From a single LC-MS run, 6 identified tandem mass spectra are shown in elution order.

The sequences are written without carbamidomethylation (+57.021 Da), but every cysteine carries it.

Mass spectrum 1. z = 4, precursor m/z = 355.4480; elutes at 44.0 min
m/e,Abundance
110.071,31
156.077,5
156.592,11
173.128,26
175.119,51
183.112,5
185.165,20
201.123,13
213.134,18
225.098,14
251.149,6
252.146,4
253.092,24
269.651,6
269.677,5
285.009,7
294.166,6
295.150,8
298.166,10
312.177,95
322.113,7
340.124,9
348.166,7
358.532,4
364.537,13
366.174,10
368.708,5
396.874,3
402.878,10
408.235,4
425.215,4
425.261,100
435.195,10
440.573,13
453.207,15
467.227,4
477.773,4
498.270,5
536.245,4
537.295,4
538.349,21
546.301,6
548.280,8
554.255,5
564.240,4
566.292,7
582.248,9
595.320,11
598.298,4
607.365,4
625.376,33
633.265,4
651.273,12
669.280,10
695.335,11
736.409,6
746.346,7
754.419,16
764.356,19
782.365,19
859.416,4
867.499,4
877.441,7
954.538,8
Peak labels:
110.071 → imm H
156.592 → y2^2+
173.128 → int SL-CO
175.119 → y1
183.112 → int SL-H2O
185.165 → a2
201.123 → int SL
213.134 → y3^2+
225.098 → int HS
251.149 → int IH
252.146 → y6^3+
253.092 → int DH
269.677 → y4^2+
294.166 → y2-H2O
295.150 → y2-NH3
312.177 → y2
322.113 → int DHS-H2O
340.124 → int DHS
364.537 → y9^3+
366.174 → int LDH
368.708 → y6-H2O^2+
402.878 → y10^3+
408.235 → y3-NH3
425.261 → y3
440.573 → y11^3+
453.207 → int LDHS
467.227 → int HSLE
477.773 → y8^2+
537.295 → y9-H2O^2+
538.349 → y4
546.301 → y9^2+
607.365 → y5-H2O
625.376 → y5
736.409 → y6-H2O
754.419 → y6
867.499 → y7
954.538 → y8
Putative peptide: VLDHSLESLIHR
Certainty: very strong
Elemental formula: C62H103N19O19; Precursor error: -3.4 ppm

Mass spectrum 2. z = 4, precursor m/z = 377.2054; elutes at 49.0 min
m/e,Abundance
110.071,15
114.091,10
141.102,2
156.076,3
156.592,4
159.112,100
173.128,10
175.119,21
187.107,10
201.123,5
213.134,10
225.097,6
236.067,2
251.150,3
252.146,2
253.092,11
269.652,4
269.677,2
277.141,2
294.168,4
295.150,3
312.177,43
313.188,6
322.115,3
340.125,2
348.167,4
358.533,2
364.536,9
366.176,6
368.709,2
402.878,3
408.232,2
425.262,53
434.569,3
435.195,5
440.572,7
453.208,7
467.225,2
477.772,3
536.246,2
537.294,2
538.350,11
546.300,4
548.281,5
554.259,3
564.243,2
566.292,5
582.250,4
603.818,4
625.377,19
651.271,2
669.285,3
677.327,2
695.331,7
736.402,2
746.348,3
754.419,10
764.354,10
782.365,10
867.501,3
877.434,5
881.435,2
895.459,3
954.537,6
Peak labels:
110.071 → imm H
156.592 → y2^2+
159.112 → a2
173.128 → int SL-CO
175.119 → y1
187.107 → b2
201.123 → int SL
213.134 → y3^2+
225.097 → int HS
251.150 → int IH
252.146 → y6^3+
253.092 → int DH
269.677 → y4^2+
294.168 → y2-H2O
295.150 → y2-NH3
312.177 → y2
322.115 → int DHS-H2O
340.125 → int DHS
364.536 → y9^3+
366.176 → int LDH
368.709 → y6-H2O^2+
402.878 → y10^3+
408.232 → y3-NH3
425.262 → y3
440.572 → y11^3+
453.208 → int LDHS
467.225 → int HSLE
477.772 → y8^2+
537.294 → y9-H2O^2+
538.350 → y4
546.300 → y9^2+
603.818 → y10^2+
625.377 → y5
736.402 → y6-H2O
754.419 → y6
867.501 → y7
881.435 → b8
954.537 → y8
Putative peptide: SVLDHSLESLIHR
Certainty: very strong
Elemental formula: C65H108N20O21; Precursor error: -4.8 ppm

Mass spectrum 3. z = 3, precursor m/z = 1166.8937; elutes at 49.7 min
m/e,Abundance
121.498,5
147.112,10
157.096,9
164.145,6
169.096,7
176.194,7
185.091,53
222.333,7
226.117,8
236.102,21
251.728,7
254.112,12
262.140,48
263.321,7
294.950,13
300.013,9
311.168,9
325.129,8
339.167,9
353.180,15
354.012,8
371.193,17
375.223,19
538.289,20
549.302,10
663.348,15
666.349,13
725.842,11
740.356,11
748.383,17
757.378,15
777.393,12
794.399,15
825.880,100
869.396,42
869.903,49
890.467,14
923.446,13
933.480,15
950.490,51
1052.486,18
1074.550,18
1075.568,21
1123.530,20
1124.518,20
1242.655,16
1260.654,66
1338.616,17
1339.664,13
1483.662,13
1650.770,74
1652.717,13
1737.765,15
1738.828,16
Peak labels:
147.112 → y1
157.096 → int PS-CO
169.096 → b2-H2O
185.091 → int PS
226.117 → int PAG
262.140 → y2
311.168 → int PVN
339.167 → int PSPG
353.180 → b4-H2O
371.193 → b4
375.223 → y3
538.289 → y4
549.302 → int PSPGPL
666.349 → y5
794.399 → y6
825.880 → y15^2+
869.396 → y16^2+
869.903 → y16^2+ isotope
923.446 → y7
933.480 → b10-NH3
950.490 → b10
1052.486 → y8
1123.530 → y9
1242.655 → b13-H2O
1260.654 → b13
1338.616 → y11
1650.770 → y15
1737.765 → y16
Putative peptide: SVPSPGPLNTPVNPSSVMSPAGSSQAEEQQYLDK
Certainty: strong
Elemental formula: C149H236N40O55S; Precursor error: -0.8 ppm

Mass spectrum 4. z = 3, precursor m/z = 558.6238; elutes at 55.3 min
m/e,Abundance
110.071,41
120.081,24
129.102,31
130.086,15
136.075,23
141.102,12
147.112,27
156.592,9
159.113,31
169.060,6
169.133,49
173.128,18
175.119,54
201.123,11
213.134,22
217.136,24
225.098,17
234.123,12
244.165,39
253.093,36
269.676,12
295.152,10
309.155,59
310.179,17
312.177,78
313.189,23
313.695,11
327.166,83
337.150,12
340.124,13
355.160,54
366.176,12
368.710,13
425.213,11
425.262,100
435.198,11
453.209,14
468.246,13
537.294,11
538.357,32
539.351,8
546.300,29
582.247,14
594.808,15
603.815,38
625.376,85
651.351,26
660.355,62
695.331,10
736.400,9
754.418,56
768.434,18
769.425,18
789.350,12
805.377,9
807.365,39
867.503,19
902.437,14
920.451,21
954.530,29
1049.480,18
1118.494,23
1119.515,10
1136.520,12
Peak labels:
110.071 → imm H
156.592 → y2^2+
169.060 → b2
173.128 → int SL-CO
175.119 → y1
201.123 → int SL
213.134 → y3^2+
225.098 → int HS
253.093 → int DH
269.676 → y4^2+
295.152 → y2-NH3
312.177 → y2
313.189 → y5^2+
327.166 → a4
337.150 → b4-H2O
340.124 → int DHS
355.160 → b4
366.176 → int LDH
368.710 → y6-H2O^2+
425.262 → y3
453.209 → int LDHS
468.246 → b5
537.294 → y9-H2O^2+
546.300 → y9^2+
594.808 → y10-H2O^2+
603.815 → y10^2+
625.376 → y5
651.351 → y11-H2O^2+
660.355 → y11^2+
754.418 → y6
789.350 → b8-H2O
807.365 → b8
867.503 → y7
902.437 → b9-H2O
920.451 → b9
954.530 → y8
1049.480 → b10
1136.520 → b11
Putative peptide: [Gln->pyro-Glu]-QGSVLDHSLESLIHR
Certainty: very strong
Elemental formula: C72H116N22O24; Precursor error: -2.2 ppm

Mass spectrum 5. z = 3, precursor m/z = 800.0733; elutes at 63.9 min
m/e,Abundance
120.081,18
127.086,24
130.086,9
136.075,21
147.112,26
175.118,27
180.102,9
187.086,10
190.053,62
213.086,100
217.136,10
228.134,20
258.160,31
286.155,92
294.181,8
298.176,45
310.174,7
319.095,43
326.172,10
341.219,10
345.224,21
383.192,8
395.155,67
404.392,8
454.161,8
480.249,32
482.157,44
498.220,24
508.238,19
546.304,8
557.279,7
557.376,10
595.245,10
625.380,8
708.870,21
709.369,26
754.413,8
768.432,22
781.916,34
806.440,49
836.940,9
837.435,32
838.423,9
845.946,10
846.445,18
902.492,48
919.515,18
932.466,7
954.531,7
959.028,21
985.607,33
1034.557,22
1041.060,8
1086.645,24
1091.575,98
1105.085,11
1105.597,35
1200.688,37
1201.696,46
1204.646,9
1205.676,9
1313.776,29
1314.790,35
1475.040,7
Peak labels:
136.075 → imm Y
175.118 → y1
190.053 → b1
319.095 → b2
454.161 → a3
482.157 → b3
546.304 → y9^2+
595.245 → b4
625.380 → y5
754.413 → y6
781.916 → y14^2+
836.940 → y15-H2O^2+
837.435 → y15-NH3^2+
845.946 → y15^2+
846.445 → y15^2+ isotope
902.492 → y16^2+
954.531 → y8
959.028 → y17^2+
1091.575 → y9
1105.085 → y19^2+
Putative peptide: [Acetyl]-M[Oxidation]EYLLQGSVLDHSLESLIHR
Certainty: very strong
Elemental formula: C105H168N28O34S; Precursor error: -0.7 ppm

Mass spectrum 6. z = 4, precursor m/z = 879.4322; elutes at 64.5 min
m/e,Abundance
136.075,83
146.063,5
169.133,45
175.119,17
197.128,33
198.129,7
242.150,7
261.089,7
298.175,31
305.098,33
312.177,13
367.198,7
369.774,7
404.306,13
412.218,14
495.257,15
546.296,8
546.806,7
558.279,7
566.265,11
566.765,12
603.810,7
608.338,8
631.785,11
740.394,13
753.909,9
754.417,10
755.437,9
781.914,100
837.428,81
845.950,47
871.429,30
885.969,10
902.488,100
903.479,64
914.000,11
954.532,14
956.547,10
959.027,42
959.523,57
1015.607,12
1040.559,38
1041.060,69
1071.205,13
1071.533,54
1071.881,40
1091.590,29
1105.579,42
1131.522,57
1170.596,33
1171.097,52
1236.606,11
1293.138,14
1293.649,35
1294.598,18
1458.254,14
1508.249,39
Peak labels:
136.075 → imm Y
146.063 → a1
169.133 → int PV-CO
175.119 → y1
197.128 → int PV
242.150 → int LQ
261.089 → int ME
298.175 → int PVT
305.098 → b2
312.177 → y2
412.218 → int PVTGG
546.296 → y9^2+
603.810 → y10^2+
754.417 → y6
781.914 → y14^2+
837.428 → y15-NH3^2+
845.950 → y15^2+
902.488 → y16^2+
954.532 → y8
959.027 → y17^2+
959.523 → y17^2+ isotope
1040.559 → y18^2+
1041.060 → y18^2+ isotope
1091.590 → y9
1170.596 → y20^2+
1171.097 → y20^2+ isotope
1293.138 → y22^2+
1293.649 → y22^2+ isotope
Putative peptide: [Acetyl]-MMPVTGGTINMMEYLLQGSVLDHSLESLIHR
Certainty: strong
Elemental formula: C152H248N40O47S4; Precursor error: -3.7 ppm

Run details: Source species: Homo sapiens. For these spectra the fragmentation method was HCD.